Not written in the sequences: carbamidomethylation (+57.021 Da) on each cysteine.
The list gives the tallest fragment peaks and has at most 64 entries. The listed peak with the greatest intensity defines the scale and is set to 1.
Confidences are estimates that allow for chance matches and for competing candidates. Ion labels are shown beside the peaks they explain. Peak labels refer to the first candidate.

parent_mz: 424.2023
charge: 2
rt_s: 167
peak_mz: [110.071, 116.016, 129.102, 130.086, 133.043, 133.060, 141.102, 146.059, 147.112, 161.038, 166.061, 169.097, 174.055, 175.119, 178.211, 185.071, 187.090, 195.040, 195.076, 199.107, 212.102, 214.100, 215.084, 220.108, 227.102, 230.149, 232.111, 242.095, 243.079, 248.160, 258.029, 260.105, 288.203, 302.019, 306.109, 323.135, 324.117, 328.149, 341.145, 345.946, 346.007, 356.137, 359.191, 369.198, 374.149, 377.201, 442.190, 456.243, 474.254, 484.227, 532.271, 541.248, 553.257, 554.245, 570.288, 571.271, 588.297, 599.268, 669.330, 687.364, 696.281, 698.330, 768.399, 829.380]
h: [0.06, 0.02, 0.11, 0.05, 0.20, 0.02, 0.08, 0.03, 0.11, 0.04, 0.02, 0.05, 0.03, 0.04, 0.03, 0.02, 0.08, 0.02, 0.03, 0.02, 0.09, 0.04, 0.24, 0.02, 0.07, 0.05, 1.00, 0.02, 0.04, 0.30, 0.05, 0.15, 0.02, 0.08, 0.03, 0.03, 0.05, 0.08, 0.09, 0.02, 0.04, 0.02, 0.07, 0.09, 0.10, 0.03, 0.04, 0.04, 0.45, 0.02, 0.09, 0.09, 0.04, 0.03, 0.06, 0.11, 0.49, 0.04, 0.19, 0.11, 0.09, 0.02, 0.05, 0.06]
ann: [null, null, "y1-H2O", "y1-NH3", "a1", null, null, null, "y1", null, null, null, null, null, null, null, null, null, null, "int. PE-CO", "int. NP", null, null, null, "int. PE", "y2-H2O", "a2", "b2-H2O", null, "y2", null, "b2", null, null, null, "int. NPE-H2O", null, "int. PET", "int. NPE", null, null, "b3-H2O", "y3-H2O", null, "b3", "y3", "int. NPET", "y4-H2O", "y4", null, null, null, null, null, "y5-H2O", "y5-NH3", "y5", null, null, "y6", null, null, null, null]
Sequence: CVNPETK
Assignment confidence: 0.99
Elemental formula: C34H58N10O13S
Calculated mass: 846.3906 Da
Error: -0.6 ppm
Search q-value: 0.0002
Observed mass: 846.390 Da
Residues whose order the peaks leave open: none

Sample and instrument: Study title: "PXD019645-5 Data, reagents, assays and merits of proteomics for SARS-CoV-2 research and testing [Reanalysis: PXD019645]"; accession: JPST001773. For digestion, trypsin was used. Tandem mass spectra were obtained on Orbitrap Fusion Lumos.